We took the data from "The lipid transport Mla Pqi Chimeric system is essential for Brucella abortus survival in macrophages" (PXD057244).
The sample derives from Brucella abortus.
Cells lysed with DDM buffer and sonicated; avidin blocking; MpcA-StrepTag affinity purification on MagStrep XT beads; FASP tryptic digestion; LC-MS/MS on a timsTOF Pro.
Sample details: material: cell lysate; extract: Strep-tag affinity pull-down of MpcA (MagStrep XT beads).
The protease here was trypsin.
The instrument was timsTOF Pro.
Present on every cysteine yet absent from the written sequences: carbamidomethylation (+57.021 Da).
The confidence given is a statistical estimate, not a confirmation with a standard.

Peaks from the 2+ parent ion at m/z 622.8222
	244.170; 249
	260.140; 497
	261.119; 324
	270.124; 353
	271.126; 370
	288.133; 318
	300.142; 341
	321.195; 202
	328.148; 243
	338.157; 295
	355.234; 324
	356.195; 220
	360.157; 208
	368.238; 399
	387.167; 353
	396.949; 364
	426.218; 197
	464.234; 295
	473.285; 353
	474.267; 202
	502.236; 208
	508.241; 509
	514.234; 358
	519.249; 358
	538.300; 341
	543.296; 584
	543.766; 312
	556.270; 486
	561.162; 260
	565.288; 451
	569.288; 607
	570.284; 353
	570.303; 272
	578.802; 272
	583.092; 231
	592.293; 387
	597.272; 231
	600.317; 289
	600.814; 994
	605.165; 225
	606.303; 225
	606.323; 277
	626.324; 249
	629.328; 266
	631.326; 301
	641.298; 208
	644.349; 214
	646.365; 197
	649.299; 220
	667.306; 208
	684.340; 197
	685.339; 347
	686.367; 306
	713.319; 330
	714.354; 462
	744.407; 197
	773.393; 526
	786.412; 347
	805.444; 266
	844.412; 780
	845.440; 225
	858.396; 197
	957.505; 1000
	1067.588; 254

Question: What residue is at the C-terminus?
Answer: Lysine, written K.

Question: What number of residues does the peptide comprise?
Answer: A total of 11 residues.

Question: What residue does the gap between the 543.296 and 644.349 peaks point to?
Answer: The spacing comes out at 101.053. That corresponds to threonine (T), residue mass 101.048.

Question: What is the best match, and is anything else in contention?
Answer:
  WTLAETPAMPK: 99%

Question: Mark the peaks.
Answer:
y9 957.505
y8 844.412
y5 543.296
y7 773.393
a2 260.140
b2-18 270.124
b2 288.133
y2 244.170
y6-18 626.324
internal ETP 328.148
y6 644.349
b6-18 684.340

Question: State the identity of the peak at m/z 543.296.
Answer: m/z 543.296: y5, the last 5 residues (PAMPK), charge 1+.

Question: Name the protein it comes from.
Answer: Glutamate--cysteine ligase (BruAb2_0469, Q578P3), residues 144 to 154.